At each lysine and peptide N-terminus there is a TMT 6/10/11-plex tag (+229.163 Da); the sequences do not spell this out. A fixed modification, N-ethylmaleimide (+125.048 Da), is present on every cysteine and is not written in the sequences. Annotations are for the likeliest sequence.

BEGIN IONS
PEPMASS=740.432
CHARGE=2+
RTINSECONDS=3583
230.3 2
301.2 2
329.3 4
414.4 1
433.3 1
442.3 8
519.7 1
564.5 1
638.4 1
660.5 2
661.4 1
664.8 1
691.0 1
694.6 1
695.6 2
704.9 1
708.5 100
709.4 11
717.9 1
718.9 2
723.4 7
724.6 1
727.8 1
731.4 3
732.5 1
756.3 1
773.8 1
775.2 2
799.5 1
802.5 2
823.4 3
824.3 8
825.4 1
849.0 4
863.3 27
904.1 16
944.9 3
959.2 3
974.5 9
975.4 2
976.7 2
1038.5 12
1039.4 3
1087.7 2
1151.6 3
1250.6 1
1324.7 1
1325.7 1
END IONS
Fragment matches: 433.3 y2 +GK, 1038.5 y7, 1151.6 y8 +I, 329.3 b1 +V, 442.3 b2 +I, 1087.7 b8-NH3, 731.4 precursor-H2O++, 1039.4 y7 iso1
Assignment: VIPVM[Oxidation]MMGK, 70%; or VIPVMM[Oxidation]MGK, 15%

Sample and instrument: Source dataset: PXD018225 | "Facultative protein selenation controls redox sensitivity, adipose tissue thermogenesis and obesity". The sample comes from Mus musculus. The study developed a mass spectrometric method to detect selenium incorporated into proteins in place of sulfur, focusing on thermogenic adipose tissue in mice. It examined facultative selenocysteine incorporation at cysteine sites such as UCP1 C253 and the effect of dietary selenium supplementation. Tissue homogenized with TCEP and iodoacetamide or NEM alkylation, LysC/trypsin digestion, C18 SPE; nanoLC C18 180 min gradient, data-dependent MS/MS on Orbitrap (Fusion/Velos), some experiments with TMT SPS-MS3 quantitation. Protease: trypsin. Fragmentation by CID; spectra measured on LTQ Orbitrap Velos. Low-resolution MS/MS; allow 0.5 m/z on fragment masses.